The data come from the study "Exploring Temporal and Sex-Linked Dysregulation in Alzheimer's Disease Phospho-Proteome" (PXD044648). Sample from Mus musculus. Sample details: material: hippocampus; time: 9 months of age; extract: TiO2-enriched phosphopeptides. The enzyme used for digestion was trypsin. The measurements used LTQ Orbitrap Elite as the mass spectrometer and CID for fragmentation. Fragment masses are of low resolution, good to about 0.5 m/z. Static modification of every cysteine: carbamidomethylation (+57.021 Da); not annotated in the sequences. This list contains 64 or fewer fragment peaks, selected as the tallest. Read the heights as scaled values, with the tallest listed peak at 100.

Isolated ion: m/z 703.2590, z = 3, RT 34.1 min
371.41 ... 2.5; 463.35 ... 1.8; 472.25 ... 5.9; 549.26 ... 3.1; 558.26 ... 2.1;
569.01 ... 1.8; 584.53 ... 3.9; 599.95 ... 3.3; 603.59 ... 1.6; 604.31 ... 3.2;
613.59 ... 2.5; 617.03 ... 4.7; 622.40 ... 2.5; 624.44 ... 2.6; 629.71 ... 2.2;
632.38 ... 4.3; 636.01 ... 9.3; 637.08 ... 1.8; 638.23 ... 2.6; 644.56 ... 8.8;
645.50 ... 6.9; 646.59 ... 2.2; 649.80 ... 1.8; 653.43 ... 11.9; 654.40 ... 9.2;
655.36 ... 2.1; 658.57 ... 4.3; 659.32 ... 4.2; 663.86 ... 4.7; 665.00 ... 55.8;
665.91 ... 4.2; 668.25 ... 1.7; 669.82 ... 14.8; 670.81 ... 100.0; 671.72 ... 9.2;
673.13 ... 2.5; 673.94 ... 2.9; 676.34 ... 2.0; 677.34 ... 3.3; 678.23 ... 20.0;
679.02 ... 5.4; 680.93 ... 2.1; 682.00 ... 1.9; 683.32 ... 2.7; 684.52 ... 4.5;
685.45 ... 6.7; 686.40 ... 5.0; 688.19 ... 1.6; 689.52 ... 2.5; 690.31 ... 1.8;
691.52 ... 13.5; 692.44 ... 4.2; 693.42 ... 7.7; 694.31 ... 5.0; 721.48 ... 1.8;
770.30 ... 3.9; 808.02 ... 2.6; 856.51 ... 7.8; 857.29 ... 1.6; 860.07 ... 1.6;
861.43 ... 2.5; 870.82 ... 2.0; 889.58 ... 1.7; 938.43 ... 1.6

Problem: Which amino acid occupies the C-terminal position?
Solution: Arginine, R.

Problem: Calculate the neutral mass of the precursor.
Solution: The expression (m/z − 1.00728) × 3 evaluates to 2106.755 Da.

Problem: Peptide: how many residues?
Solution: Length: 19 residues.

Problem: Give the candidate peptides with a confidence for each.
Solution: DSGHGDS(ph)EQGDSDHDVTNR
Certainty: 0.85
Not ruled out: DSGHGDSEQGDS(ph)DHDVTNR (confidence 0.10)

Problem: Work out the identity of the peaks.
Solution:
670.81: precursor-98^3
665.00: y18^3
678.23: y12-17^2 or y12-18^2
636.01: y17^3
770.30: y13^2
604.31: y5
638.23: b7-98
861.43: b17-98^2
622.40: y11^2
558.26: y10^2

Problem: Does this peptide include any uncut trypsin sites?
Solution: It has none.